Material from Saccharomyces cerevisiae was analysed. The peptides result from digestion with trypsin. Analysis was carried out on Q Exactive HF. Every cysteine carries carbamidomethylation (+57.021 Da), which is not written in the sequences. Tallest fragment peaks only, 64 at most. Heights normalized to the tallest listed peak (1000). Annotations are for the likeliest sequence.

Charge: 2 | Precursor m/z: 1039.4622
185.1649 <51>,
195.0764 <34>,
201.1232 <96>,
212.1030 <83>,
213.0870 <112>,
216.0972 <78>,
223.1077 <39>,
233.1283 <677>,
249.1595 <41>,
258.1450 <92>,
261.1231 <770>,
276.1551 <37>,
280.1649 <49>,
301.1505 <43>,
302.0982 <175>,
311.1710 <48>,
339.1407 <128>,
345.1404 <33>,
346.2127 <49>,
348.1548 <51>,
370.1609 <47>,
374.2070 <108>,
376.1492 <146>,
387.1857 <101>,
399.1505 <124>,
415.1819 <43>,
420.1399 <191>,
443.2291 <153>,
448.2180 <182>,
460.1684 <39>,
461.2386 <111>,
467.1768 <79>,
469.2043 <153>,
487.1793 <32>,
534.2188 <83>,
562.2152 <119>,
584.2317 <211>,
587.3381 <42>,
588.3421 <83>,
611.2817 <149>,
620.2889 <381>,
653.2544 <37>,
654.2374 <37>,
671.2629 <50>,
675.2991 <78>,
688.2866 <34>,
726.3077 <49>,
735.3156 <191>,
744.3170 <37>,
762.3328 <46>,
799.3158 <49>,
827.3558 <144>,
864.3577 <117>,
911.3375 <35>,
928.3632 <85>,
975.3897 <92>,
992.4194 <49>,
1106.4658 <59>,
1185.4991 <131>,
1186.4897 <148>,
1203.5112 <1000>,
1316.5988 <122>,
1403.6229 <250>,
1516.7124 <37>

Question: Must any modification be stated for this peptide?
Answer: No, there is none to report.

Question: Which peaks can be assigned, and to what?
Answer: 276.1551 y2 | 620.2889 y5 | 735.3156 y6 | 864.3577 y7 | 992.4194 y8 | 1106.4658 y9 | 1203.5112 y10 | 1316.5988 y11 | 1403.6229 y12 | 1516.7124 y13 | 302.0982 b3 | 399.1505 b4 | 562.2152 b5 | 675.2991 b6 | 762.3328 b7 | 258.1450 y2-H2O | 387.1857 y3-H2O | 975.3897 y8-NH3 | 1185.4991 y10-H2O | 1186.4897 y10-NH3 | 744.3170 b7-H2O | 534.2188 a5 | 201.1232 internal-IS | 212.1030 internal-PN | 213.0870 internal-DP | 216.0972 internal-SQ | 233.1283 internal-PY-CO | 261.1231 internal-PY | 345.1404 internal-SQE | 374.2070 internal-PYI | 376.1492 internal-DPY | 460.1684 internal-QEDS | 461.2386 internal-PYIS | 469.2043 internal-PNQE | 487.1793 internal-NQED | 584.2317 internal-PNQED | 671.2629 internal-PNQEDS

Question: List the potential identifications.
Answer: GEDPYISLPNQEDSQEEK (firm, 99%)

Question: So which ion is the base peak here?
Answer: m/z 1203.5112 corresponds to y10, i.e. the last 10 residues (PNQEDSQEEK), charge 1+.

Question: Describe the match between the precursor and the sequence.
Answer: The m/z should be 1039.4635 in theory, so the error is -1.2 ppm.

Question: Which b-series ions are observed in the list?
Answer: b3, b4, b5, b6 and b7.